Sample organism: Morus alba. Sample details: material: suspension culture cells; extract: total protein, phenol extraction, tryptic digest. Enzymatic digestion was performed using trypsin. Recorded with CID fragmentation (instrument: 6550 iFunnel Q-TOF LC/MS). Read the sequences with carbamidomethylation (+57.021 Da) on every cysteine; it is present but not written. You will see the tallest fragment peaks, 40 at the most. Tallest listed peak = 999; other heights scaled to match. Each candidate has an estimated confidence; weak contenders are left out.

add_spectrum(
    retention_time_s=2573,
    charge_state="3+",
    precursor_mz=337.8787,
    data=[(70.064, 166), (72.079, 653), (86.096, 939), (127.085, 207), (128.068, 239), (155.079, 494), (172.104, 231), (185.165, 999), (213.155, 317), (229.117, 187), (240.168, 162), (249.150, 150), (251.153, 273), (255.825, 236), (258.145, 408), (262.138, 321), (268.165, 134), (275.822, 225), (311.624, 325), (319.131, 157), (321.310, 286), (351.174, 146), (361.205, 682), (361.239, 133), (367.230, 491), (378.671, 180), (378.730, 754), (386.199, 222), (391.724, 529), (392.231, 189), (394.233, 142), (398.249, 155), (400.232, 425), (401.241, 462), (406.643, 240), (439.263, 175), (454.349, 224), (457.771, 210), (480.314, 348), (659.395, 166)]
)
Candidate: IVPGIK[Carbamyl]VDK
P(correct): 0.70
Also possible: IVPGIKVDK[Carbamyl] (0.15)
Same sequence; the site is what is uncertain.
Neutral mass: 1010.614 Da
Ions assigned (best match):
- 262.138: y2
- 361.205: y3
- 400.232: y7++
- 213.155: b2
- 367.230: b4
- 480.314: b5
- 258.145: y4-NH3++
- 391.724: y7-NH3++
- 185.165: a2
- 127.085: PG-CO internal
- 155.079: PG internal
- 268.165: PGI internal
- 386.199: K[Carbamyl]VD internal
- 439.263: PGIK[Carbamyl] internal
- 70.064: P immonium
- 72.079: V immonium
- 86.096: L/I immonium